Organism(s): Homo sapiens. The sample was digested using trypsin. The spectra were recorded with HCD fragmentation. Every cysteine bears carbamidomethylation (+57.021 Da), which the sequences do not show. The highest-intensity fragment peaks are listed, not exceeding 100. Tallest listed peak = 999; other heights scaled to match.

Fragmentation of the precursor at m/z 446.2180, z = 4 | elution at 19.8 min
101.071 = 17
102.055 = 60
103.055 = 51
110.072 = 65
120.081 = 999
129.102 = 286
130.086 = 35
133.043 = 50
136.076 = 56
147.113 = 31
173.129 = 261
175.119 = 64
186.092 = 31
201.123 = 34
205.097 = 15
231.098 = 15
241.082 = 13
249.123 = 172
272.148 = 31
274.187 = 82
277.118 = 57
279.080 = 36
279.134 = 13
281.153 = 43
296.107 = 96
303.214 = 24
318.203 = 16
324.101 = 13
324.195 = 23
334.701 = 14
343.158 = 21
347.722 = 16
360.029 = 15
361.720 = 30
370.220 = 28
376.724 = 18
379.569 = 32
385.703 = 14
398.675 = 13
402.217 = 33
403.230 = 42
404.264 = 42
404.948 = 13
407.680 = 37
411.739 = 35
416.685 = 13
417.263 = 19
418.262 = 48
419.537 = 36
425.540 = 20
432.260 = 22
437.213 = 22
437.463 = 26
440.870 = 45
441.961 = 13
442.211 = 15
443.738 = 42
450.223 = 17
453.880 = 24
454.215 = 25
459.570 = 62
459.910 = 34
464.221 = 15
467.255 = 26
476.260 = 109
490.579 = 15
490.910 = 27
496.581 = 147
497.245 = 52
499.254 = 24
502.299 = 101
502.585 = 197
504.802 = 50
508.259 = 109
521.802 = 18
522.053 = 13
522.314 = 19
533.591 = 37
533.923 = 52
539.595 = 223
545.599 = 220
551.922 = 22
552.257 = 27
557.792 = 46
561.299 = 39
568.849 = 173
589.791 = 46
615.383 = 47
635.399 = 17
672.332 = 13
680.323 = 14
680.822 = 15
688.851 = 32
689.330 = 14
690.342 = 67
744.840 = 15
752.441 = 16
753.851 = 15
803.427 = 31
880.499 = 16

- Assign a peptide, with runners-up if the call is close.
  FEECRKEIEEREK (firm, 99%)

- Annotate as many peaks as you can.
  102.06 → Imm-E
120.08 → Imm-F
129.10 → y1-18
130.09 → y1-17
133.04 → Imm-C(cam)
147.11 → y1
249.12 → a2
272.15 → y4-18^2
277.12 → b2
281.15 → y4^2
402.22 → y6^2
432.26 → y3
441.96 → prec-17^4
442.21 → prec-17^4 iso1
459.57 → y10^3
502.59 → y11^3
545.60 → y12^3
561.30 → y4
672.33 → y5-18
688.85 → y10^2
690.34 → y5
753.85 → b11^2
803.43 → y6

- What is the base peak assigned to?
  m/z 120.081 is labelled Imm-F, which refers to the immonium ion of phenylalanine.

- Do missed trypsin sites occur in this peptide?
  missed=3; after R5, K6 and R11.

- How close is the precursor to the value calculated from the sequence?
  From the calculated m/z, 446.2176, an error of +0.8 ppm follows.